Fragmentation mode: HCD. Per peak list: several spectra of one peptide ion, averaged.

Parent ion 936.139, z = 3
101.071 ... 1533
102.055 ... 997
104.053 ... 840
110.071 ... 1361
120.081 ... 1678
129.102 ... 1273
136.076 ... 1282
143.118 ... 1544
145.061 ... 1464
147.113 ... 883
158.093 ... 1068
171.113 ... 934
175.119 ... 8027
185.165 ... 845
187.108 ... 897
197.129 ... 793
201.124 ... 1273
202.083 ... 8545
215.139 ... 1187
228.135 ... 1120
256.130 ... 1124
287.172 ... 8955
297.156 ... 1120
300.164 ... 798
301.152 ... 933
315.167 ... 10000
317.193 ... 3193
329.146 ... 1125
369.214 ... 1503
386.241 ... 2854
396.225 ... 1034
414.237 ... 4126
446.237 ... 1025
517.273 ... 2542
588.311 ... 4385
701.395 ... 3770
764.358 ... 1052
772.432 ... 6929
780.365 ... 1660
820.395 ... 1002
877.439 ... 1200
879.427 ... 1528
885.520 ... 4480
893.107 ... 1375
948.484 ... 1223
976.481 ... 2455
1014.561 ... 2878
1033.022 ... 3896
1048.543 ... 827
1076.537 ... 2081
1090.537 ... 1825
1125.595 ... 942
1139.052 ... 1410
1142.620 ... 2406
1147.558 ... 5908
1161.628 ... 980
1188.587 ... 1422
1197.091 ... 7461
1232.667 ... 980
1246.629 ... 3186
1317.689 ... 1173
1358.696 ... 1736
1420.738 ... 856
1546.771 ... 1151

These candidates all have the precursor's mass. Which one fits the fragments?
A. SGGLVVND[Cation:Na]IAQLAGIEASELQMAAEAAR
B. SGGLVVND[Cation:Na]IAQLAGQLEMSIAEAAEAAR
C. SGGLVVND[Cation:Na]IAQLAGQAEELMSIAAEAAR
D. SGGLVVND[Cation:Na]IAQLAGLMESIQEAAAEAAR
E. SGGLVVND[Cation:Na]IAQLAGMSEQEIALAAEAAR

Pick E, SGGLVVND[Cation:Na]IAQLAGMSEQEIALAAEAAR.

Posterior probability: 99%
Fragment annotation:
- b4, 315.167
- a4, 287.172
- b3, 202.083
- y1, 175.119
- y23++, 1197.091
- y8, 772.432
- y22++, 1147.558
- y9, 885.520
- y6, 588.311
- b5, 414.237
- y7, 701.395
- y3, 317.193
- y24++, 1246.629
- y10, 1014.561
- a5, 386.241
- y5, 517.273
- y11, 1142.620
- b11, 1076.537
- y21++, 1090.537
- y13, 1358.696
- internal GL-CO, 143.118
- immonium Q, 101.071
- b2, 145.061
- y23-NH3++, 1188.587
- y22-NH3++, 1139.052
- b10, 948.484
- b9, 877.439
- b14, 1317.689
- internal GGL, 228.135
- b4-H2O, 297.156
- y1-NH3, 158.093
- b8, 764.358
- b5-H2O, 396.225
- y4, 446.237
- immonium E, 102.055
- y11-NH3, 1125.595
- internal GL, 171.113
- immonium M, 104.053
- a11, 1048.543
- y3-NH3, 300.164